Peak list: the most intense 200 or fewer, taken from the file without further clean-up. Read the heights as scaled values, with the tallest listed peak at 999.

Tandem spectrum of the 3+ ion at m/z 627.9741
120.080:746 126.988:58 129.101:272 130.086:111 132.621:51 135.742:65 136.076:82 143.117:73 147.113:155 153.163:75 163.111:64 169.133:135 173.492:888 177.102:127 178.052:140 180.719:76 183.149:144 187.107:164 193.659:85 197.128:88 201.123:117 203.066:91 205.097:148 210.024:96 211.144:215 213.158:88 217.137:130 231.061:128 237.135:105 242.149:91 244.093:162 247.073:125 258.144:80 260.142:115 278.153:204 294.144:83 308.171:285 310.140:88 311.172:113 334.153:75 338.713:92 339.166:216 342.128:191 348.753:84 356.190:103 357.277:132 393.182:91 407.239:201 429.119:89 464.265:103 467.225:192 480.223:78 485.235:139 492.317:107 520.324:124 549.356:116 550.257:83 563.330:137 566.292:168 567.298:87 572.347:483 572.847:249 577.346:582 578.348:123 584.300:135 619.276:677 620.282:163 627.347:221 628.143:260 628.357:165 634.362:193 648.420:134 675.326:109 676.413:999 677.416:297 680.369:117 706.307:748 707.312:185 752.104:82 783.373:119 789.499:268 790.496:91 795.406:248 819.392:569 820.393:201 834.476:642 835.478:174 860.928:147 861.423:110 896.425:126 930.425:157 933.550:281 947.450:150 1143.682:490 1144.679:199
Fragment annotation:
mz,ion
120.080,imm F
129.101,y1-18
130.086,y1-17
147.113,y1
244.093,b2
260.142,y2-18
278.153,y2
310.140,y5^2+
339.166,b3-18
342.128,PED internal
356.190,NLQ internal
393.182,y3
467.225,b4-18
480.223,FGFQ internal
485.235,b4
566.292,b5-18
567.298,b5-18 13C
584.300,b5
619.276,y5
620.282,y5 13C
706.307,y6
707.312,y6 13C
819.392,y7
820.393,y7 13C
930.425,y8-17
947.450,y8
Interpretation: ENLQVFGFQLSPEDMK, probability 99%
PTMs: none; Calculated mass: 1880.8978 Da; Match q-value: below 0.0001; Source protein: Aldo-keto reductase family 1 member C13 (Akr1c13, Q8VC28); Measured neutral mass: 1880.900 Da
Probable second peptide in the scan: VHAVIGVLMDDTDPLVTVMKVEK, charge 4, m/z 628.09; its peaks: b2 237.135, b3 308.171, b4 407.239, b5 520.324, b6 577.346, y5 634.362, b7 676.413, b8 789.499, y7 834.476, y8 933.550, y10 1143.682

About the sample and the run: Sample organism: Mus musculus. The proteins were cleaved with trypsin. Setup: Orbitrap Fusion Lumos, HCD.